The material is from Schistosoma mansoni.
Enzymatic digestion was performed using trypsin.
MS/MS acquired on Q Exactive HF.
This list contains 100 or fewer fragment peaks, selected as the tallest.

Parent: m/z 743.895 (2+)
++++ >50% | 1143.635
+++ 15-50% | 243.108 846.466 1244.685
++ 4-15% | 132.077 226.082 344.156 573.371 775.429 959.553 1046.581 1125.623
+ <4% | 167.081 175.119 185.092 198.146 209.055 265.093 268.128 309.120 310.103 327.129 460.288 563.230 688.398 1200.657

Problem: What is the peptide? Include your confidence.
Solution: NQTPSIASDITIAR
Confidence: 99%

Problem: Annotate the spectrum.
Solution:
- 1143.635: y(11)
- 846.466: y(8)
- 1244.685: y(12)
- 243.108: b(2)
- 226.082: b(2)-NH3
- 1046.581: y(10)
- 573.371: y(5)
- 775.429: y(7)
- 959.553: y(9)
- 344.156: b(3)
- 1125.623: y(11)-H2O
- 327.129: b(3)-NH3
- 175.119: y(1)
- 185.092: internal PS
- 688.398: y(6)
- 460.288: y(4)
- 167.081: internal PS-H2O

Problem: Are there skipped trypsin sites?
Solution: Missed sites: 0.

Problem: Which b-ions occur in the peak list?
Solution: b2 and b3.

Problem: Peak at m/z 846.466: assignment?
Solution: The ion y(8) accounts for m/z 846.466: the last 8 residues (ASDITIAR), charge 1+.

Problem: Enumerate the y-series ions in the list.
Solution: y1, y4, y5, y6, y7, y8, y9, y10, y11 and y12.